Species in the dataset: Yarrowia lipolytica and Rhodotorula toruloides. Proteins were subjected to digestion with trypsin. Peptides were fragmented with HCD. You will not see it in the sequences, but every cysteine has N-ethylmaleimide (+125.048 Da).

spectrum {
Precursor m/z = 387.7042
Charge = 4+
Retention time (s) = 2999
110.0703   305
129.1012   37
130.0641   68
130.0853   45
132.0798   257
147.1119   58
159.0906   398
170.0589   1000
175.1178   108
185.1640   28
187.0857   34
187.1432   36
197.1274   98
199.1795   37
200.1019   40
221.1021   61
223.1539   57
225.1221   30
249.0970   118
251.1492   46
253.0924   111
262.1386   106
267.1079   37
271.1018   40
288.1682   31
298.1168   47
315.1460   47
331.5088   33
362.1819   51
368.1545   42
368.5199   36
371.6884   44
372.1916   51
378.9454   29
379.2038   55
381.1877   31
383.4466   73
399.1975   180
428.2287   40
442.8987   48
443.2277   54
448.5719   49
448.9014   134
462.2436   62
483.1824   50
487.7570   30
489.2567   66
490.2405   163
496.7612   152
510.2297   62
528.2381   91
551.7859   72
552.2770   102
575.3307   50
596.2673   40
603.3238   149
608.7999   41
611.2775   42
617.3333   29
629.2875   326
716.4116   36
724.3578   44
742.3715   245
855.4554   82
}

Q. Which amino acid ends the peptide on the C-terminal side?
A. Lysine, symbol K.

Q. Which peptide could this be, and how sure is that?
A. WQLQHILTEHDK, very strong

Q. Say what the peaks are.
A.
147.1119  y1
262.1386  y2
399.1975  y3
200.1019  y3 2+
528.2381  y4
629.2875  y5
742.3715  y6
371.6884  y6 2+
855.4554  y7
496.7612  y8 2+
331.5088  y8 3+
617.3333  y10 2+
315.1460  b2
428.2287  b3
129.1012  y1-H2O
130.0853  y1-NH3
381.1877  y3-H2O
510.2297  y4-H2O
611.2775  y5-H2O
724.3578  y6-H2O
487.7570  y8-H2O 2+
551.7859  y9-H2O 2+
552.2770  y9-NH3 2+
298.1168  b2-NH3
383.4466  prec-NH3 4+
223.1539  internal-HI-CO
249.0970  internal-EH-H2O
251.1492  internal-HI
253.0924  internal-HD
267.1079  internal-EH
368.1545  internal-TEH
483.1824  internal-TEHD
110.0703  imm. H
159.0906  imm. W

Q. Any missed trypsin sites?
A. No missed sites.

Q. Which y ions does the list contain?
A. y1, y2, y3, y4, y5, y6, y7, y8 and y10.

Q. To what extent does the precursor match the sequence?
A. The m/z should be 387.7046 in theory, so the error is -1.0 ppm.

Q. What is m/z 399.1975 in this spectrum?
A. You are looking at y3 at m/z 399.1975, which corresponds to the last 3 residues (HDK), charge 1+.